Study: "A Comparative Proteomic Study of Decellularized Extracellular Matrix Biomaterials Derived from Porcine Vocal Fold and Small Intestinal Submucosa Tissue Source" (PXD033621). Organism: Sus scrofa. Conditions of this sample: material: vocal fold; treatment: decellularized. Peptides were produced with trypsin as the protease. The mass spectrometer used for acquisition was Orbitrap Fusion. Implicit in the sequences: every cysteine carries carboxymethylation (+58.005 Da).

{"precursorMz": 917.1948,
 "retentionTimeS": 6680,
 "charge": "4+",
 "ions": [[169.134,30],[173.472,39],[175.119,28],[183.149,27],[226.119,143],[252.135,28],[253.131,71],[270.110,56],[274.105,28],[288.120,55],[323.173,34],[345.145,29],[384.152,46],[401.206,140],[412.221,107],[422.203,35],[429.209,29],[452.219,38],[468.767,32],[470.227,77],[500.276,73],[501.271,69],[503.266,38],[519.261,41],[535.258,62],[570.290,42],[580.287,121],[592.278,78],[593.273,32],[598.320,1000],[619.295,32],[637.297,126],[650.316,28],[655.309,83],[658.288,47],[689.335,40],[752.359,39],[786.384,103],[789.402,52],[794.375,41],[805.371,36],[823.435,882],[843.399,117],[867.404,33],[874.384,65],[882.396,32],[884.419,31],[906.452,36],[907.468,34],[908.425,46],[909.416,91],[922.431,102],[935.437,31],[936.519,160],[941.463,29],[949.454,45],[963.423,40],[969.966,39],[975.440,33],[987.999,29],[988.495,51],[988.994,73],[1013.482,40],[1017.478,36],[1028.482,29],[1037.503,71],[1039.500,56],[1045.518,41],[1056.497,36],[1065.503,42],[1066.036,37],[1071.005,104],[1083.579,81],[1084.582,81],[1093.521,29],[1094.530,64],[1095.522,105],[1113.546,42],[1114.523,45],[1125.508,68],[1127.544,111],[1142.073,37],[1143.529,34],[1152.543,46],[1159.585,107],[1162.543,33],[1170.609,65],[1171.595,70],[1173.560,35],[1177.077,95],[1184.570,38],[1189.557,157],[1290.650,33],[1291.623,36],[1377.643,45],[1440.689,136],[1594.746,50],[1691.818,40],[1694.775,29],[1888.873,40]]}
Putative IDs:
  TGDAGPVGPP(ox)GPP(ox)GPPGPPGPPSGGFDFSFLPQPPQEK: outside chance, 25%
  TGDAGPVGPP(ox)GPPGPP(ox)GPPGPPSGGFDFSFLPQPPQEK: outside chance, 5%
The doubt is over which residue is modified.
Precursor neutral mass: 3664.750 Da
Annotation, taking the likeliest candidate: int PQ 226.119; int GPP 252.135; b3 274.105; int PQP 323.173; b4 345.145; b5-H2O 384.152; y7 2+ 412.221; int P(ox)GPPG 422.203; int PPQE 452.219; y8 2+ 468.767; y4 501.271; int PPGPPG 503.266; int PP(ox)GPPG 519.261; int PP(ox)GPP(ox)G 535.258; b7-H2O 580.287; y5 598.320; b8-H2O 637.297; b8 655.309; b9 752.359; y7 823.435; b11 922.431; y8 936.519; y18 2+ 987.999; y18 2+ isotope 988.495; y18 2+ 2nd isotope 988.994; y20-NH3 2+ 1056.497; y9 1083.579; y9 isotope 1084.582; y21 2+ 1113.546; b13-H2O 1114.523; y22 2+ 1142.073; y10 1170.609; b14 1189.557; b17 1440.689; b20 1691.818